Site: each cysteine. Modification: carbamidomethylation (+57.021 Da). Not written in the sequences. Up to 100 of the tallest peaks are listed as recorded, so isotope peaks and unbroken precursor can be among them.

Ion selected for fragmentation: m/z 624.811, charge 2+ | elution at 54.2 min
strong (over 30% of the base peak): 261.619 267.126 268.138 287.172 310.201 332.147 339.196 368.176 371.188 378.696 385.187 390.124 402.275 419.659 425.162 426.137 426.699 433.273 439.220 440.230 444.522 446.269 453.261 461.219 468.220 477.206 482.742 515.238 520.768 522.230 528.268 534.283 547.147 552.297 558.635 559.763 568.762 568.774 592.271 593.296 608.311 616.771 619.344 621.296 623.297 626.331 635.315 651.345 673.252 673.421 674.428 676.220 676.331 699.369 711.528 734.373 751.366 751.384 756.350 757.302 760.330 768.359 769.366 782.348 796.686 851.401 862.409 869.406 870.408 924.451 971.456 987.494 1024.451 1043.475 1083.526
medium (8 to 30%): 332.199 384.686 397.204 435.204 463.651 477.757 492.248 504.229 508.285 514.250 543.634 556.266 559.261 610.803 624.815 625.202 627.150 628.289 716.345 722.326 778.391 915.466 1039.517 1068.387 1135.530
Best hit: IPDATHVFTTF (favoured)
Ions assigned:
* 482.742 = b9-H2O++
* 635.315 = b6
* 267.126 = y2
* 734.373 = b7
* 1083.526 = b10
* 559.763 = y10-H2O++ iso1
* 368.176 = y3
* 751.384 = y6
* 515.238 = y4
* 559.261 = y10-H2O++
* 397.204 = b4
* 1135.530 = y10

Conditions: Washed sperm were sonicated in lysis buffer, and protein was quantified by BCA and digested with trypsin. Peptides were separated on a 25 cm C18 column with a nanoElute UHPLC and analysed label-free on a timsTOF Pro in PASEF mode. Recorded for this sample: organism: Macaca fascicularis; material: sperm. Proteins were digested with trypsin. MS instrument: timsTOF Pro.